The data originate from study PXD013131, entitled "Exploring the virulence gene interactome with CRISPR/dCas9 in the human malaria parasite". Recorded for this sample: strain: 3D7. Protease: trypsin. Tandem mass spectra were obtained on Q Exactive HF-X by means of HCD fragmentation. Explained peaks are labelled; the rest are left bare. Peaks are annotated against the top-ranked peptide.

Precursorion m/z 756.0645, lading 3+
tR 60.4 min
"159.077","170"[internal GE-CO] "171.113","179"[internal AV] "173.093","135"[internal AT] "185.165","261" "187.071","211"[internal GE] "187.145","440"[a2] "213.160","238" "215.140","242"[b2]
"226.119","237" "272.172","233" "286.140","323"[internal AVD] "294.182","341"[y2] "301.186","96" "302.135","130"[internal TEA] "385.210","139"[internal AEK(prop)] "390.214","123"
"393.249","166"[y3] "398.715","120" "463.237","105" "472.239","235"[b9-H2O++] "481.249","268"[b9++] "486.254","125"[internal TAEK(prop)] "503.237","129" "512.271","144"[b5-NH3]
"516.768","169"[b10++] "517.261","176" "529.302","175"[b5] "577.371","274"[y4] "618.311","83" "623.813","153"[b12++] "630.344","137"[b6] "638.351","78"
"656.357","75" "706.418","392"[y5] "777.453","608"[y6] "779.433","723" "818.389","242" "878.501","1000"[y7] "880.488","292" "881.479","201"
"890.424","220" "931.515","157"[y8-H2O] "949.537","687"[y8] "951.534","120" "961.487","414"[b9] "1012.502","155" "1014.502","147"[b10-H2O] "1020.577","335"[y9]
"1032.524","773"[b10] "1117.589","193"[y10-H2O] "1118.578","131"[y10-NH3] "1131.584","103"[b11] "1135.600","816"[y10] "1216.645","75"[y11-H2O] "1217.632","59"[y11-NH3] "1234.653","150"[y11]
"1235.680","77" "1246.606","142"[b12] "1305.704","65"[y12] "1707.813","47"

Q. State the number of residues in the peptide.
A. A total of 21 residues.

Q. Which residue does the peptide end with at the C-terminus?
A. The residue is lysine (K).

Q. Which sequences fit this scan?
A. TLKGETTTEAVDAATAEK(prop)VFK 0.90